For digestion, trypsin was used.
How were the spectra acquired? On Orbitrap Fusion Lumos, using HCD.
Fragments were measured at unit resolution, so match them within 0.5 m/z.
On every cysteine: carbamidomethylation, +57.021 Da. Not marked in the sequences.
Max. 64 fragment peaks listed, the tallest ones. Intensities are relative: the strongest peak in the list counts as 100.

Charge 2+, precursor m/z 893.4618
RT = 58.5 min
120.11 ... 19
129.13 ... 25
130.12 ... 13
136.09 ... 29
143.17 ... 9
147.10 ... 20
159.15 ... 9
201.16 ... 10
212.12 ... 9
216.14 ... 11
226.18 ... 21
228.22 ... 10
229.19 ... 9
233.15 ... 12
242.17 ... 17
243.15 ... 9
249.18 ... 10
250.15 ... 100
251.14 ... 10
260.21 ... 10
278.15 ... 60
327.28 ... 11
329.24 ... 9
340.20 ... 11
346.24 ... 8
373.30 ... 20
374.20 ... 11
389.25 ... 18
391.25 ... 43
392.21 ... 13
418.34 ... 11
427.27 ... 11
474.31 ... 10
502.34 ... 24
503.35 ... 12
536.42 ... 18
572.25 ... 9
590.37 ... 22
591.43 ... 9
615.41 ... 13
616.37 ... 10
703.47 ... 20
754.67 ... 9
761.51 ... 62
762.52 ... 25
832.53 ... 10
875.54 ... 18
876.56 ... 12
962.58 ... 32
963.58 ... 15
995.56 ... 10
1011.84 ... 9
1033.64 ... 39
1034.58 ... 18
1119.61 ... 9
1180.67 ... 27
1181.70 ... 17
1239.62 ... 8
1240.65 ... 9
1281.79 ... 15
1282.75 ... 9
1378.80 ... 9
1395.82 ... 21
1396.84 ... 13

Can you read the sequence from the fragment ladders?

For the precursor at m/z 893.4618 in charge state 2+, the neutral mass is 1784.909 Da.

The y series is read from the C-terminus and starts from water plus a proton (19.018):
y1 147.10: +128.08 = K/Q
y2 260.21: +113.11 = L/I
y3 373.30: +113.09 = L/I
y4 536.42: +163.12 = Y
y6 761.51: +225.09 = a gap (could be K/Q + P, in either order)
y7 875.54: +114.03 = N
y8 962.58: +87.04 = S
y9 1033.64: +71.06 = A
y10 1180.67: +147.03 = F
y11 1281.79: +101.12 = T
y12 1395.82: +114.03 = N
Last y ion to whole peptide (MH+): 390.10 = an unread stretch

b series, reading in from the N-terminus, initial value a proton (1.007):
b2 278.15: +277.14 = a gap (could be N + Y, in either order)
b3 391.25: +113.10 = L/I

Result: {277.14}LNTFASN{225.09}YLL(K/Q), incomplete where a mass is shown. L = Leu or Ile.

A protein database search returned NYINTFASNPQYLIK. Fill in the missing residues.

277.14 Da is NY, whose residues add up to 277.106.
225.09 Da is PQ, whose residues add up to 225.111.
The peptide's calculated mass is 1784.910 Da.

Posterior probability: 0.99
Fragment assignments:
a2+: 250.15
y6+: 761.51
b2+: 278.15
b3+: 391.25
y9+: 1033.64
y8+: 962.58
Imm-Y: 136.09
y10+: 1180.67
y6+ M+1: 762.52
y1-H2O+: 129.13
y12+: 1395.82
y3+: 373.30
y1+: 147.10
Imm-F: 120.11
y7+: 875.54
y9+ M+1: 1034.58
y4+: 536.42
y2-H2O+: 242.17
y10+ M+1: 1181.70
y8+ M+1: 963.58
y11+: 1281.79
y12+ M+1: 1396.84
b3+ M+1: 392.21
y7+ M+1: 876.56
y2+: 260.21
y11+ M+1: 1282.75